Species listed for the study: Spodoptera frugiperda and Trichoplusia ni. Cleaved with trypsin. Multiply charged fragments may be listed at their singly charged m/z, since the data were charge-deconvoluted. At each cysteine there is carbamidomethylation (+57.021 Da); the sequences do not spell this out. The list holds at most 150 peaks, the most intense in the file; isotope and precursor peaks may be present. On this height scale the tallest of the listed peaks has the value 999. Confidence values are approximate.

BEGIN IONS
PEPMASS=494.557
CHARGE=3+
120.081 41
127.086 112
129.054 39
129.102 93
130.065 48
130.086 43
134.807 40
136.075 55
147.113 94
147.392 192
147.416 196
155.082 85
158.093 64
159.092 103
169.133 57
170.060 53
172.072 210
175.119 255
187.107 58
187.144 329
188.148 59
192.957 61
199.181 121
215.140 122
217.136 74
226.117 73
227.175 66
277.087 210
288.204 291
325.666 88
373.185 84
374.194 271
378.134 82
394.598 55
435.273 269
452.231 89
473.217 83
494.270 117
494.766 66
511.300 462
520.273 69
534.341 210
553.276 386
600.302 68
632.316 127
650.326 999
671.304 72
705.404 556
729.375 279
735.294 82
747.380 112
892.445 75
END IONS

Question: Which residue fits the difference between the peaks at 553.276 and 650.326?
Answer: The gap is 97.050, which matches proline (P), residue mass 97.053.

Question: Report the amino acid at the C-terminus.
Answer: Residue: arginine (R).

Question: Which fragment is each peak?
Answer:
- y1 +R, 175.119
- y3 +YN, 452.231
- y4 +T, 553.276
- y5 +P, 650.326
- y5 2+, 325.666
- y6 +P, 747.380
- y6 2+, 374.194
- b2 +M[Oxidation]E, 277.087
- b3 +T, 378.134
- b6 +LED, 735.294
- y1-NH3, 158.093
- y5-H2O, 632.316
- y6-H2O, 729.375
- int(TL-CO), 187.144
- int(TL), 215.140
- Imm-Y, 136.075
- int(TL-CO) isotope, 188.148

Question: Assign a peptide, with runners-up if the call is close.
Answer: M[Oxidation]ETLEDPPTYNR
Probability correct: 0.99

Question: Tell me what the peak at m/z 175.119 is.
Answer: The peak at m/z 175.119 belongs to y1, i.e. the last residue (R), charge 1+.